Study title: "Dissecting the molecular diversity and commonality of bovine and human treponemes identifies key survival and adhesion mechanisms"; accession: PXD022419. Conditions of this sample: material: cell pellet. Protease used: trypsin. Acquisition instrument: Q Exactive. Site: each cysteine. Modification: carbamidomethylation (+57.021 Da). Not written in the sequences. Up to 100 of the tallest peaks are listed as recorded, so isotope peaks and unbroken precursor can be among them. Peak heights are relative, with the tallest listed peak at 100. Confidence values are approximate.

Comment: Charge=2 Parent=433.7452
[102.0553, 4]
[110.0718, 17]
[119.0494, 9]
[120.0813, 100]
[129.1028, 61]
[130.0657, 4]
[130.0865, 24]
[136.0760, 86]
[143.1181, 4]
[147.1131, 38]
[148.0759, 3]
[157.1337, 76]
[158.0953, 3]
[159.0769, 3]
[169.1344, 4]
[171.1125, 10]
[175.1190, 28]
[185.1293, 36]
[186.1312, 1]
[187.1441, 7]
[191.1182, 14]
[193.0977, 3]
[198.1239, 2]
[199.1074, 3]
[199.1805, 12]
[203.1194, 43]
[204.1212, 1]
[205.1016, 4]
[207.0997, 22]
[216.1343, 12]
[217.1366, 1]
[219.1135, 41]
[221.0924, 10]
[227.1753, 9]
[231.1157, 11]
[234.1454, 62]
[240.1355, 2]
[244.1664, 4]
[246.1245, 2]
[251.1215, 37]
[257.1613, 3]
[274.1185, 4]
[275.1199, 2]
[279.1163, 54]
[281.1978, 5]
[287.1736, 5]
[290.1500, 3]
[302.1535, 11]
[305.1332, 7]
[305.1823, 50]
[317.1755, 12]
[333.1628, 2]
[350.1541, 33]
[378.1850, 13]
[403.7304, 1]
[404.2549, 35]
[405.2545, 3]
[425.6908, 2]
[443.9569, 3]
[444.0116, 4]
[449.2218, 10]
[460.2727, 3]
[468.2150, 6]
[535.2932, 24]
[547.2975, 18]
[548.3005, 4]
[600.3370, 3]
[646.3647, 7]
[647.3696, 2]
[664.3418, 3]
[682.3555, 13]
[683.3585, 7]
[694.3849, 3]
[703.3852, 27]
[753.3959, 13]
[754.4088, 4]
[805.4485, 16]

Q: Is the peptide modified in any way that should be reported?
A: No, none.

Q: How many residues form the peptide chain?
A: 8 residues long.

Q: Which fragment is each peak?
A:
  147.1131 y(1) +K
  234.1454 y(2) +S
  305.1823 y(3) +A
  404.2549 y(4) +V
  535.2932 y(5) +M
  682.3555 y(6) +F
  753.3959 y(7) +A
  185.1293 b(2) +IA
  129.1028 y(1)-18
  130.0865 y(1)-17
  216.1343 y(2)-18
  287.1736 y(3)-18
  664.3418 y(6)-18
  157.1337 a(2)
  143.1181 internal VA-28
  159.0769 internal AS
  171.1125 internal VA
  191.1182 internal AF-28
  219.1135 internal AF
  231.1157 internal MV
  251.1215 internal FM-28
  279.1163 internal FM
  302.1535 internal MVA
  350.1541 internal AFM
  378.1850 internal FMV
  449.2218 internal AFMV
  120.0813 Imm-F
  186.1312 b(2) 13C
  217.1366 y(2)-18 13C
  405.2545 y(4) 13C
  683.3585 y(6) 13C

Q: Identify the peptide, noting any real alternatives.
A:
#1 IAFMVASK | 99%

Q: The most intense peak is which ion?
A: The peak at m/z 120.0813 belongs to Imm-F, i.e. the immonium ion of phenylalanine.

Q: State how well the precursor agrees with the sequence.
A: The error is +3.1 ppm relative to the theoretical m/z of 433.7439.

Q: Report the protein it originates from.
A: FtsK/SpoIIIE family protein (TPHV1_30172, A0A0B7GXG1, Treponema phagedenis), residues 945 to 952; the same sequence is also encoded elsewhere (other genes: 2).